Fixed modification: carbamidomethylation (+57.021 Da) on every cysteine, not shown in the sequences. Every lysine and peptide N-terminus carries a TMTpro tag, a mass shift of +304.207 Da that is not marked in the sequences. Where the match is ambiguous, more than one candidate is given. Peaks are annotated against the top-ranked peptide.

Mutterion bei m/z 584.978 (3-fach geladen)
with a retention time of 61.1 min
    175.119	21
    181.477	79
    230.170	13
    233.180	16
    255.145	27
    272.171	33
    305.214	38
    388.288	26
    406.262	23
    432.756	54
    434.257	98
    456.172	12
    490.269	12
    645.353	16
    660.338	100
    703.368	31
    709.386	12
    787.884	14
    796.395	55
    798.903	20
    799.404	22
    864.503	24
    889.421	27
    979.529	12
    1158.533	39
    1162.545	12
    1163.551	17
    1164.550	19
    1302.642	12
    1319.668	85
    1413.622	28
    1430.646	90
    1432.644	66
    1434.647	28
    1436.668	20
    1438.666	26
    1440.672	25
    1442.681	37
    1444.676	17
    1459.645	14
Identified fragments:
| m/z | ion |
|---|---|
| 175.12 | y1 |
| 272.17 | y2 |
| 864.50 | y4 |
| 432.76 | y4(2+) |
| 979.53 | y5 |
| 490.27 | y5(2+) |
| 1319.67 | y8 |
| 660.34 | y8(2+) |
| 434.26 | b1 |
| 645.35 | b3 |
| 889.42 | b5 |
| 255.15 | y2-17 |
| 1302.64 | y8-17 |
| 406.26 | a1 |
| 456.17 | int PNED |
| 305.21 | cleaved tag |
Likeliest peptide: EPNEDCKPR
Certainty: very high, 99%
Explained intensity: 45% | Cleavages seen: 6 of 8 | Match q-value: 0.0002

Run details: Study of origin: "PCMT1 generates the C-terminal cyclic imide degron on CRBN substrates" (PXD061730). Species in the dataset: Homo sapiens and Mus musculus. Experimental condition: run type: fraction series; material: hippocampus; tmt channels: wild type and Crbn knockout mice (4 each); fraction: 10. Cleavage enzyme: trypsin. Measured on Orbitrap Eclipse (HCD).